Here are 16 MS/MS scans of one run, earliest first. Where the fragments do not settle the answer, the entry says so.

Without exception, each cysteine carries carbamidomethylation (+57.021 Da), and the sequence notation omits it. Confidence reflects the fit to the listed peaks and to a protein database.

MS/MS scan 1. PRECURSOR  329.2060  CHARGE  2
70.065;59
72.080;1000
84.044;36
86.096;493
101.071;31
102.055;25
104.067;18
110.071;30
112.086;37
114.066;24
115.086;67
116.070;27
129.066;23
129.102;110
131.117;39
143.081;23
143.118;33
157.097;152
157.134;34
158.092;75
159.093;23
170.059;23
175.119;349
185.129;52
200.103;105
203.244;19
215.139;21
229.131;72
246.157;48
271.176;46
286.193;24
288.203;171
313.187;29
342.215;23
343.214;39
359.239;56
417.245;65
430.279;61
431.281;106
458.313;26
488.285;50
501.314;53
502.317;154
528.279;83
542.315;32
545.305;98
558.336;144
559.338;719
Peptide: VGAALAR
Conf.: strong, 95%
Next best: none in contention
Molecular formula: C28H52N10O8; Precursor neutral mass: 656.397 Da; Stretches of unproven order: none
Assignments:
y1+ 175.119
y2+ 246.157
y3+ 359.239
y4+ 430.279
y5+ 501.314
y6+ 558.336
b2+ 157.097
y1-NH3+ 158.092
y2-NH3+ 229.131
y3-NH3+ 342.215
a2+ 129.102
int GA-CO 101.071
int AA-CO 115.086
int GA 129.066
int AA 143.081
int AL-CO 157.134
int AL 185.129
int GAA 200.103
int GAAL 313.187
V immonium 72.080
L/I immonium 86.096
R-NH3 immonium 112.086

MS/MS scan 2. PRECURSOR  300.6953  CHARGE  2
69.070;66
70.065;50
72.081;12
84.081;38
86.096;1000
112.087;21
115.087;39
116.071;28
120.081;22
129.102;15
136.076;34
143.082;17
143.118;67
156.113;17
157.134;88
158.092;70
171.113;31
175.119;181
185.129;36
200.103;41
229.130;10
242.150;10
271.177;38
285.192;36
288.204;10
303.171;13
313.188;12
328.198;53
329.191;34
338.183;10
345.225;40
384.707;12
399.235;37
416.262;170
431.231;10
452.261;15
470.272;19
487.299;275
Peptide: unknown
Precursor neutral mass: 599.376 Da

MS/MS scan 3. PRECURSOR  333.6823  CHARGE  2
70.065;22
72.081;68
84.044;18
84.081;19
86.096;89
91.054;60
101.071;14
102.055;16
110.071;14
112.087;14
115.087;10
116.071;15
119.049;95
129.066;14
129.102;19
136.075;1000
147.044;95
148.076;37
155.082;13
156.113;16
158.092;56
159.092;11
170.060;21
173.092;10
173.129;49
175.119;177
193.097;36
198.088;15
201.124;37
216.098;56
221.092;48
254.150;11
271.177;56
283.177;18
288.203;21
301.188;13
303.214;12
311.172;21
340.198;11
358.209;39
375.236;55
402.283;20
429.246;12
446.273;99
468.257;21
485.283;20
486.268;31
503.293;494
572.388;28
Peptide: not identified
Precursor neutral mass: 665.350 Da

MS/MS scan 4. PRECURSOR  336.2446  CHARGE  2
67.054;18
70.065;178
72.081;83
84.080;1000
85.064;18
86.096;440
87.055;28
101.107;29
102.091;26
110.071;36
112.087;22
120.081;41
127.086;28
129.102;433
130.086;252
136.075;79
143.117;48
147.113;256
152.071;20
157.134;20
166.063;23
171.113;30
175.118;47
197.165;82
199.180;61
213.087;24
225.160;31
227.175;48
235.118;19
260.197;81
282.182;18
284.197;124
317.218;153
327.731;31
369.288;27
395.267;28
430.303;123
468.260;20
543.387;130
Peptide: unknown
Precursor neutral mass: 670.475 Da

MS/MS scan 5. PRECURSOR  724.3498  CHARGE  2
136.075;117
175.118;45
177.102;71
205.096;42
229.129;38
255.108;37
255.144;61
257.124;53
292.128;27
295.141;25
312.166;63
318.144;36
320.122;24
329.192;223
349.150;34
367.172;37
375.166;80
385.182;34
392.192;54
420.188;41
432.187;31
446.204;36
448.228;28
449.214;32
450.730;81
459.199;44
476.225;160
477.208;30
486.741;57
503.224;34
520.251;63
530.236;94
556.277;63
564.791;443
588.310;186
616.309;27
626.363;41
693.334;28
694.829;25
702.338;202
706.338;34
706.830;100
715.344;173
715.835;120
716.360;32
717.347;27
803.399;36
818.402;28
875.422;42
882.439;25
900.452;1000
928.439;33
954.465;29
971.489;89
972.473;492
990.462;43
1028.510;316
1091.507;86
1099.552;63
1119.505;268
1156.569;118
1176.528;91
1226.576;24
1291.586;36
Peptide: GFDRPGTTGTEGPR
Conf.: very strong, 99%
Next best: none in contention
Molecular formula: C60H94N20O22; Precursor neutral mass: 1446.685 Da; Stretches of unproven order: G1-F2, G9-T10
Assignments:
y1+ 175.118
y3+ 329.192
y6+ 616.309
y7+ 717.347
y8+ 818.402
y9+ 875.422
y10+ 972.473
y10++ 486.741
y11++ 564.791
b2+ 205.096
b3+ 320.122
b4+ 476.225
b10+ 990.462
b11+ 1119.505
b12+ 1176.528
y2-NH3+ 255.144
y3-NH3+ 312.166
y10-H2O+ 954.465
y11-NH3++ 556.277
y12-NH3+ 1226.576
b4-NH3+ 459.199
a2+ 177.102
a3+ 292.128
a4+ 448.228
a11+ 1091.507
parent-H2O++ 715.344
parent-NH3++ 715.835
Probable co-eluting peptide: GAYGAGAPSQPAGTSR (2+, m/z 724.35): b4+ 349.150, b5+ 420.188, b6+ 477.208, y6+ 588.310, y8+ 803.399, y9+ 900.452, y10+ 971.489, y11+ 1028.510, y12+ 1099.552, y13+ 1156.569

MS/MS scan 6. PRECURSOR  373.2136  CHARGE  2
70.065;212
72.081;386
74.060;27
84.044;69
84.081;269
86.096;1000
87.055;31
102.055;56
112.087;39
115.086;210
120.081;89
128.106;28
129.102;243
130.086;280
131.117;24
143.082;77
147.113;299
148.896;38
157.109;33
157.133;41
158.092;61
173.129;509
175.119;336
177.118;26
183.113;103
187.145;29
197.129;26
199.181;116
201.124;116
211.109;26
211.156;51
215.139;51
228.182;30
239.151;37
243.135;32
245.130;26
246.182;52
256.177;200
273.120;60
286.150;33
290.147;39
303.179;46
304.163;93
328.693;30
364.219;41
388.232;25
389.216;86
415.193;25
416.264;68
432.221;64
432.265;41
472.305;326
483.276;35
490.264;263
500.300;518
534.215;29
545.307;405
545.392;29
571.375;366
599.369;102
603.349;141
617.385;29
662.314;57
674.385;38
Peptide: SLLAEGR
Conf.: very weak, 30%
Next best: none in contention
Precursor neutral mass: 744.413 Da
Assignments:
y1+ 175.119
y4+ 432.221
y5+ 545.307
b2+ 201.124
y1-H2O+ 157.109
y1-NH3+ 158.092
y4-NH3+ 415.193
b2-H2O+ 183.113
a2+ 173.129
E-H2O immonium 84.044
L/I immonium 86.096
E immonium 102.055
R-NH3 immonium 112.087

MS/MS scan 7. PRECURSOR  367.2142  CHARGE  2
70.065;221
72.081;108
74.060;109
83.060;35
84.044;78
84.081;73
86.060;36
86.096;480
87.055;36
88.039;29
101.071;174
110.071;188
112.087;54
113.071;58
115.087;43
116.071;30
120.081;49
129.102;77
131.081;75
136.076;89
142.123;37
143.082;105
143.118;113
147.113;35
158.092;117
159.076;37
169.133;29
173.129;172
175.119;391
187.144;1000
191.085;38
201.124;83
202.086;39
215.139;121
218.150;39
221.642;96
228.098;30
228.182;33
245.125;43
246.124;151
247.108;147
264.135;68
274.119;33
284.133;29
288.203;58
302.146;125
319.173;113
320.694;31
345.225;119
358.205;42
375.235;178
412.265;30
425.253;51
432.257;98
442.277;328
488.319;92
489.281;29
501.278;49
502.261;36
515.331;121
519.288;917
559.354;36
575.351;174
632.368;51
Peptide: TLSLGSR
Conf.: strong, 85%
Next best: none in contention
Molecular formula: C30H56N10O11; Precursor neutral mass: 732.414 Da; Stretches of unproven order: G5-S6
Assignments:
y1+ 175.119
y3+ 319.173
y4+ 432.257
y5+ 519.288
y6+ 632.368
b2+ 215.139
y1-NH3+ 158.092
y2-NH3+ 245.125
y3-NH3+ 302.146
y5-H2O+ 501.278
y5-NH3+ 502.261
a1+ 74.060
a2+ 187.144
parent-H2O++ 358.205
int LS-CO 173.129
int LS 201.124
L/I immonium 86.096
R-NH3 immonium 112.087

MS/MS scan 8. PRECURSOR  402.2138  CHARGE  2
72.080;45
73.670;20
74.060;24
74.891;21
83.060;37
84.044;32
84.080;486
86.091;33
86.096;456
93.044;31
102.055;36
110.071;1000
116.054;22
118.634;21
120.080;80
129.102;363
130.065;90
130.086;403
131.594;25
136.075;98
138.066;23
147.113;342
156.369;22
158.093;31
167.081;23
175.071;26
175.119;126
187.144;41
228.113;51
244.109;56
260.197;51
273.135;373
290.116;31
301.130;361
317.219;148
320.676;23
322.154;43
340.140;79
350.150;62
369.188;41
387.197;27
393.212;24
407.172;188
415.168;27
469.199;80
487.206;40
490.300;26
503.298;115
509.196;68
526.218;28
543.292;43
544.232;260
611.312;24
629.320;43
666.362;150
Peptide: not identified
Precursor neutral mass: 802.413 Da

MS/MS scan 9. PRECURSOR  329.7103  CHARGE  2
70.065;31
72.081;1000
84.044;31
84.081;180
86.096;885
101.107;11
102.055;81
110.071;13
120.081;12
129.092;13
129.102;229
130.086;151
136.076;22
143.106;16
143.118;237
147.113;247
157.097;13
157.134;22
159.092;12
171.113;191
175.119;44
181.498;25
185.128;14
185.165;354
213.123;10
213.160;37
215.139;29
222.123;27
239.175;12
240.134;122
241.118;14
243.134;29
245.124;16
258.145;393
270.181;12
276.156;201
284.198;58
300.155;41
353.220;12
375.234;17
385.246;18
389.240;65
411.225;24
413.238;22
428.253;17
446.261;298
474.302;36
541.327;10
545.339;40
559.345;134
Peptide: none found
Precursor neutral mass: 657.406 Da

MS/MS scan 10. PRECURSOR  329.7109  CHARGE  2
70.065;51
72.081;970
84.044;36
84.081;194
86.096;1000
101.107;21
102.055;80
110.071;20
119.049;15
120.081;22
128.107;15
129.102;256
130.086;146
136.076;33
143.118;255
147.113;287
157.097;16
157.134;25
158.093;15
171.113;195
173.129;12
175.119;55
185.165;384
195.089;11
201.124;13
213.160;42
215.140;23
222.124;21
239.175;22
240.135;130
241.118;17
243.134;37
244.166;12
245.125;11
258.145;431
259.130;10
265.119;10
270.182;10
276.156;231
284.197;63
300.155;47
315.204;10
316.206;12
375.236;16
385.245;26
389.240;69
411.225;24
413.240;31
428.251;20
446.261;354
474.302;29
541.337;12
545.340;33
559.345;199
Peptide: unassigned
Precursor neutral mass: 657.407 Da

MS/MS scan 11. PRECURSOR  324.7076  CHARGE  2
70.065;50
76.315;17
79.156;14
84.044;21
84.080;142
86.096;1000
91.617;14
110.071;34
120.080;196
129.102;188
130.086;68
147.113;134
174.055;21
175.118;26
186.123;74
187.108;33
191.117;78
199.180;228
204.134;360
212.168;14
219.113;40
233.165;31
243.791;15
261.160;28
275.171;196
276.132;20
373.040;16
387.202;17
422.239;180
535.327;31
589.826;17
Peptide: unidentified
Precursor neutral mass: 647.401 Da

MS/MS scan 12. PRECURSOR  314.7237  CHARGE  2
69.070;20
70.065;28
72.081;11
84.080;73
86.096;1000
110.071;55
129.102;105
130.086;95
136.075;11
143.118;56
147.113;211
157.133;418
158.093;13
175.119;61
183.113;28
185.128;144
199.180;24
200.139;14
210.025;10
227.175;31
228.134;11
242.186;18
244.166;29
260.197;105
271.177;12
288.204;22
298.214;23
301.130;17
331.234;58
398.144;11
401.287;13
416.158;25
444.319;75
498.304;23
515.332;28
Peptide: unknown
Precursor neutral mass: 627.433 Da

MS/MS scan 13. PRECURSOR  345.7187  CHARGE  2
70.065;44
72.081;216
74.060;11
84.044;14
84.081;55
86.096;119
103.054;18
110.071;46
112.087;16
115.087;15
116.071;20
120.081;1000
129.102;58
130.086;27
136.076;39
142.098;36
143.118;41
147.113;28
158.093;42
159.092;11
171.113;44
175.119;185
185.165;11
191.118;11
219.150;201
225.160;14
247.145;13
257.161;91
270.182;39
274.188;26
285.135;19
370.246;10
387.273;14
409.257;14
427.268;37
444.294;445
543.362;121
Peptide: no confident match
Precursor neutral mass: 689.423 Da

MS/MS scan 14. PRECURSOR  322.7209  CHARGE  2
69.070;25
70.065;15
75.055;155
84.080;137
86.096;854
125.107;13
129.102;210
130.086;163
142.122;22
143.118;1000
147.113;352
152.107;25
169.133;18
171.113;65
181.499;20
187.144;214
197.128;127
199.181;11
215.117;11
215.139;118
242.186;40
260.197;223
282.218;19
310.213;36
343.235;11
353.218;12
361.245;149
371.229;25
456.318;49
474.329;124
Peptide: no confident match
Precursor neutral mass: 643.427 Da

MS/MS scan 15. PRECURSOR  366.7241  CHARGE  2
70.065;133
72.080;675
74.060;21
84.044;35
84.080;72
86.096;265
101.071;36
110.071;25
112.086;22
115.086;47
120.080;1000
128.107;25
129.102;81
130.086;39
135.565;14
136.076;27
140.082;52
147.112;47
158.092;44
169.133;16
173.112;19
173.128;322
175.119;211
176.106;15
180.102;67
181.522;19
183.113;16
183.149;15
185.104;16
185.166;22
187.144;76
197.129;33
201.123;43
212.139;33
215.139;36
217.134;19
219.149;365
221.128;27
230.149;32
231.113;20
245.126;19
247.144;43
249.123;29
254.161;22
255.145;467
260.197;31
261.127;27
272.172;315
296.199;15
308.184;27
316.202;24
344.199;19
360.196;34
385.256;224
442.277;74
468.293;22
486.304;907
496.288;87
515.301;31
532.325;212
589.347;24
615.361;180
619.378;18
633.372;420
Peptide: no reliable match
Precursor neutral mass: 731.434 Da

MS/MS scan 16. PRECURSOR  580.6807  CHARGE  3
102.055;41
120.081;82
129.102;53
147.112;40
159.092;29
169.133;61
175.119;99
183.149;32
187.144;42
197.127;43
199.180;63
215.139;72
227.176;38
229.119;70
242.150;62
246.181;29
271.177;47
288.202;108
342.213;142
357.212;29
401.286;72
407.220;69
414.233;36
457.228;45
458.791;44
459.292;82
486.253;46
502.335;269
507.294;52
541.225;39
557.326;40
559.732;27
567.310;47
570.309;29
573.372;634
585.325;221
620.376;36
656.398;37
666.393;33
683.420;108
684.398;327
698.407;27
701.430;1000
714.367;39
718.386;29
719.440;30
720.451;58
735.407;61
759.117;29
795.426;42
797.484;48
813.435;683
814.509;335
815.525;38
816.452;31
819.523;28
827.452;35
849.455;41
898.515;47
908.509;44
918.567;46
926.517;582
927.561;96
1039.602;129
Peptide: no reliable match
Precursor neutral mass: 1739.020 Da

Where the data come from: Origin (species): Toxoplasma gondii ME49. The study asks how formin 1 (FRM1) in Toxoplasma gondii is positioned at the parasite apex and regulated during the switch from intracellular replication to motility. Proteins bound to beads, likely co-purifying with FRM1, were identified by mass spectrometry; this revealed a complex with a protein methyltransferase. The peptides come from proteins digested with trypsin. Tandem mass spectra were obtained on Orbitrap Eclipse.